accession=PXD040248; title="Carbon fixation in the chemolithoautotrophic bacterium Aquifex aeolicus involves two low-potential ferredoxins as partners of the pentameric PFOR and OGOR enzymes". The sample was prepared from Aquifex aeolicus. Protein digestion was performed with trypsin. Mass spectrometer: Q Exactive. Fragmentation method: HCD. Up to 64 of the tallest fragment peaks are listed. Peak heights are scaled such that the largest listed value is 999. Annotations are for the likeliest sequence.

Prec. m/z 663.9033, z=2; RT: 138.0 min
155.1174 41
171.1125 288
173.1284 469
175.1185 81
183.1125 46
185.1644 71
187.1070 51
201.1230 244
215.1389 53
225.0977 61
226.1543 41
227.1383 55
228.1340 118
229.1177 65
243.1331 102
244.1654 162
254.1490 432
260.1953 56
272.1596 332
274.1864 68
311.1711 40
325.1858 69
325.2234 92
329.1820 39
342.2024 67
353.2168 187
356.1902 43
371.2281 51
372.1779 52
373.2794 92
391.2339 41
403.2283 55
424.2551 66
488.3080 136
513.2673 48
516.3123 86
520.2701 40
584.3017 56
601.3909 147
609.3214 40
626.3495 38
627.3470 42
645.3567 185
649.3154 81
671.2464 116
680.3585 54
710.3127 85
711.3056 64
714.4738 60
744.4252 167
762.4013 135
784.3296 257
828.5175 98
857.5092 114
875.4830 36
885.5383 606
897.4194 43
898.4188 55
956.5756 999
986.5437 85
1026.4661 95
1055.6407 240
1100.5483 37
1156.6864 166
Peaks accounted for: {"y2": 260.20, "y3": 373.28, "y4": 488.31, "y5": 601.39, "y6": 714.47, "y7": 828.52, "y8": 885.54, "y9": 956.58, "y10": 1055.64, "y11": 1156.69, "b2": 171.11, "b3": 272.16, "b4": 371.23, "b3-H2O": 254.15, "b4-H2O": 353.22, "b5-H2O": 424.26, "a3": 244.17, "internal TV-CO": 173.13, "internal TV-H2O": 183.11, "internal TV": 201.12, "internal IT": 215.14, "internal NI": 228.13, "internal LD": 229.12, "internal TVAG": 329.18, "internal ILD": 342.20, "internal AGNI": 356.19}
Assignment: GITVAGNILDLLK 0.99
Precursor error: +0.1 ppm
Cleavages seen: 10 of 12
Protein: Peptide maturation (pmbA, O67719)
Position in protein: 399-411